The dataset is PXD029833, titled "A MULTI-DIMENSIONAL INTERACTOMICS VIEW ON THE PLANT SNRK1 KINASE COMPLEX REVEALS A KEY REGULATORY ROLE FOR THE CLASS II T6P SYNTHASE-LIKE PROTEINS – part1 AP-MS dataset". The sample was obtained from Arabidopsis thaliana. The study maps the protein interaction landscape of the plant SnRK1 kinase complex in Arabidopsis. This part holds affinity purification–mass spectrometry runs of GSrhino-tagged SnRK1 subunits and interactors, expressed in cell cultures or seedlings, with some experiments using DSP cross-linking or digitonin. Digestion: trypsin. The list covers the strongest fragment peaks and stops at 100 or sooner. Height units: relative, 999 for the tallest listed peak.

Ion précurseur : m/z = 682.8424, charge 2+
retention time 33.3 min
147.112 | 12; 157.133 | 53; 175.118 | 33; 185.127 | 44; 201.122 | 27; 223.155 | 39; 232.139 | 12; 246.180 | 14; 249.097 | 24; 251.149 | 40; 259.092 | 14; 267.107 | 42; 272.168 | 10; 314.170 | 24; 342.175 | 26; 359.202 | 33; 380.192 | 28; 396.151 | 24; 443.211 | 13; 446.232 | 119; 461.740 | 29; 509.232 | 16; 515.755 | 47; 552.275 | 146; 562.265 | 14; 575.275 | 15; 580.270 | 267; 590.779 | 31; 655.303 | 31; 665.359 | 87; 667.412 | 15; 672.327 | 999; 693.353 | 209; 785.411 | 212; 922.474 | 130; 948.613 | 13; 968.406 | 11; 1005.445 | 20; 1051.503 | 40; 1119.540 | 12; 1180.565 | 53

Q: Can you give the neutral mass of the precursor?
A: Neutral mass: 1363.670 Da; formula: (m/z − 1.00728) × 2.

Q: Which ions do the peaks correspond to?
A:
175.118: y1
359.202: y3
446.232: y4
575.275: y5
672.327: y6
785.411: y7
922.474: y8
461.740: y8²⁺
1051.503: y9
1180.565: y10
590.779: y10²⁺
185.127: b2
314.170: b3
443.211: b4
580.270: b5
693.353: b6
552.275: b10²⁺
342.175: y3-NH3
655.303: y6-NH3
562.265: b5-H2O
157.133: a2
665.359: a6
223.155: internal HI-CO
249.097: internal EH-H2O
251.149: internal HI
259.092: internal EE
267.107: internal EH
380.192: internal EHI
396.151: internal EEH
509.232: internal LEEH

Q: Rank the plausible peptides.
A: ALEEHIPESPSR, 0.99

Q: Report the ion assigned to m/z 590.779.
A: It is y10²⁺ at m/z 590.779: the last 10 residues (EEHIPESPSR), charge 2+.

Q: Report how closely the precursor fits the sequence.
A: That is an error of -2.2 ppm, since the calculated m/z is 682.8439.